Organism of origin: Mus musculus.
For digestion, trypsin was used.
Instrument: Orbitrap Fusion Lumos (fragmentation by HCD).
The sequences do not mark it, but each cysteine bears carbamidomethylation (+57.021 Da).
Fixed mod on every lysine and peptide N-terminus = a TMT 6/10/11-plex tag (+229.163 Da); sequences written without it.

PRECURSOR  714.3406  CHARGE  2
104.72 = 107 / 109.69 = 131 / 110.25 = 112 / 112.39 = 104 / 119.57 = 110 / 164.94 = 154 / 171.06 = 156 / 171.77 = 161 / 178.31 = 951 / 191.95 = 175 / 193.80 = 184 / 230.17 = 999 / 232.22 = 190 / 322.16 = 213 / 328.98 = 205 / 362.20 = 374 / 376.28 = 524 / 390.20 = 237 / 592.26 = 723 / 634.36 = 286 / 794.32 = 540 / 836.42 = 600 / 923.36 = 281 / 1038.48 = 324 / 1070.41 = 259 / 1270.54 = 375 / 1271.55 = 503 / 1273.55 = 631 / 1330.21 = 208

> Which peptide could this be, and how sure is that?
CSDSDEEK [98%]

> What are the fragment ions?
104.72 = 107 none / 109.69 = 131 none / 110.25 = 112 none / 112.39 = 104 none / 119.57 = 110 none / 164.94 = 154 none / 171.06 = 156 none / 171.77 = 161 none / 178.31 = 951 none / 191.95 = 175 none / 193.80 = 184 none / 230.17 = 999 whole tag / 232.22 = 190 none / 322.16 = 213 none / 328.98 = 205 none / 362.20 = 374 a1 / 376.28 = 524 y1 / 390.20 = 237 b1 / 592.26 = 723 b3 / 634.36 = 286 y3 / 794.32 = 540 b5 / 836.42 = 600 y5 / 923.36 = 281 b6 / 1038.48 = 324 y7 / 1070.41 = 259 none / 1270.54 = 375 none / 1271.55 = 503 none / 1273.55 = 631 none / 1330.21 = 208 none

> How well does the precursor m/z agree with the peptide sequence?
Error +1.0 ppm vs. calculated m/z 714.3399.